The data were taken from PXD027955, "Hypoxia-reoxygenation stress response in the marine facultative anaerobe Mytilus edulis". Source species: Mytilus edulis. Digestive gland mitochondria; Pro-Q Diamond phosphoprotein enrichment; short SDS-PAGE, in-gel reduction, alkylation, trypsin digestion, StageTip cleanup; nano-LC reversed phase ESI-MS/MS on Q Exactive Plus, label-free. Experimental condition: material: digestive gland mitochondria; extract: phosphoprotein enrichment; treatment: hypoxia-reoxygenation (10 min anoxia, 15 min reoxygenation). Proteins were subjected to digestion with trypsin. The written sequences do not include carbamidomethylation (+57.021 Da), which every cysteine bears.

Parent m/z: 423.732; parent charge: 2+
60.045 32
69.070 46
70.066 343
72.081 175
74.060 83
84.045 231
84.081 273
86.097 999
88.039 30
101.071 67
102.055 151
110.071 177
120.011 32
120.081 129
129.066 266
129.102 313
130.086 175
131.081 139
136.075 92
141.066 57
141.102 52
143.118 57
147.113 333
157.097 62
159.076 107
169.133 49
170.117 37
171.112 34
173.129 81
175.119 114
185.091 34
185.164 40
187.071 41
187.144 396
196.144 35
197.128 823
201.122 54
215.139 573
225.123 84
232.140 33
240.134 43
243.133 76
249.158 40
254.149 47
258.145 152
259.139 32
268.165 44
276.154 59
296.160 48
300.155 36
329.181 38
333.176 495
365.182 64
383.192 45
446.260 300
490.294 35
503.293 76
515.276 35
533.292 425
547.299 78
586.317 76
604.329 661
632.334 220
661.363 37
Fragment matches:
* 147.113 = y1
* 276.154 = y2
* 333.176 = y3
* 446.260 = y4
* 533.292 = y5
* 604.329 = y6
* 243.133 = b2
* 129.102 = y1-H2O
* 130.086 = y1-NH3
* 258.145 = y2-H2O
* 515.276 = y5-H2O
* 586.317 = y6-H2O
* 225.123 = b2-H2O
* 296.160 = b3-H2O
* 383.192 = b4-H2O
* 102.055 = a1
* 215.139 = a2
* 131.081 = int(AS-CO)
* 141.066 = int(AS-H2O)
* 143.118 = int(LG-CO)
* 159.076 = int(AS)
* 171.112 = int(LG)
* 173.129 = int(SL-CO)
* 187.071 = int(GE)
* 201.122 = int(SL)
* 300.155 = int(LGE)
* 329.181 = int(ASLG)
* 60.045 = S immonium
* 84.045 = E-H2O immonium
* 84.081 = K-NH3 immonium
* 86.097 = L/I immonium
Proposed sequence: EIASLGEK
Probability: 99%
Chemical formula: C36H63N9O14
Explained intensity: 62%
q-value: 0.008
Protein: Dihydrolipoyllysine-residue succinyltransferase component of 2-oxoglutarate dehydrogenase complex, mitochondrial (MEDL_41700, A0A8S3TBG8)
Position in protein: 361-368
Order not fixed by the main ion series: E1-I2